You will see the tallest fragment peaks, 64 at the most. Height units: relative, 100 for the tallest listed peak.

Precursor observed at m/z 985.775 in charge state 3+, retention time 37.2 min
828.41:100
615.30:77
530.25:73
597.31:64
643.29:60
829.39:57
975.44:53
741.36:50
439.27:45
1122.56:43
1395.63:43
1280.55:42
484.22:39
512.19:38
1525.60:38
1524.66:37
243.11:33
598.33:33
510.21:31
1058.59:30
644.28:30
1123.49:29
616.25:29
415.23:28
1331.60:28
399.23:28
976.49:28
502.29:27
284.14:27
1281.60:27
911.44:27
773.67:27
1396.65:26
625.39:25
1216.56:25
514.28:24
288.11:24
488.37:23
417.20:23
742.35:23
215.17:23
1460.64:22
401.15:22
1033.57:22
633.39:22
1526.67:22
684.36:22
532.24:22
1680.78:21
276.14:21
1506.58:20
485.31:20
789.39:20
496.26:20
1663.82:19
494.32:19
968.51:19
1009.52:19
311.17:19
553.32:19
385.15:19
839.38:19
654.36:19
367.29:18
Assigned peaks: 276.14 y(2), 439.27 y(3), 510.21 y(4), 597.31 y(5), 684.36 y(6), 741.36 y(7), 828.41 y(8), 975.44 y(9), 488.37 y(9)^2, 1122.56 y(10), 1280.55 y(12), 1395.63 y(13), 1524.66 y(14), 1680.78 y(16), 243.11 b(2), 415.23 b(4), 530.25 b(5), 643.29 b(6), 839.38 b(8), 514.28 b(10)^2, 512.19 b(5)-H2O, 625.39 b(6)-H2O, 1009.52 b(10)-H2O, 1331.60 b(26)-H2O^2, 215.17 a(2), 502.29 a(5), 615.30 a(6), 598.33 y(5) M+1, 644.28 b(6) M+1, 742.35 y(7) M+1, 829.39 y(8) M+1, 976.49 y(9) M+1, 1123.49 y(10) M+1, 1281.60 y(12) M+1, 1396.65 y(13) M+1, 1525.60 y(14) M+1
Rank 1: LEGDDIPVSTFTGVEDGTFM(+15.99)SGSSAYEK, high, 99%
Modified residues: oxidation on M20 | Chemical formula: C127H191N29O50S | Monoisotopic mass: 2954.3015 Da | Bonds covered: 19 of 27 | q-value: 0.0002 | Order not shown by the fragments: L1-E2, G3-D4, P7-V8, S9-T10, F11-T12, G13-V14, G17-T18, E27-K28

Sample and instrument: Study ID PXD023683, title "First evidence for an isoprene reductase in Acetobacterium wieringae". Recorded for this sample: organism: enrichment culture (Acetobacterium wieringae and Comamonas sp.); material: cells; medium: H2/bicarbonate minimal medium; treatment: no isoprene; time: 10 days. Protein digestion was performed with trypsin. Fragmentation was carried out by HCD, with Orbitrap Fusion Lumos as the instrument. Fragment tolerance: 0.5 m/z.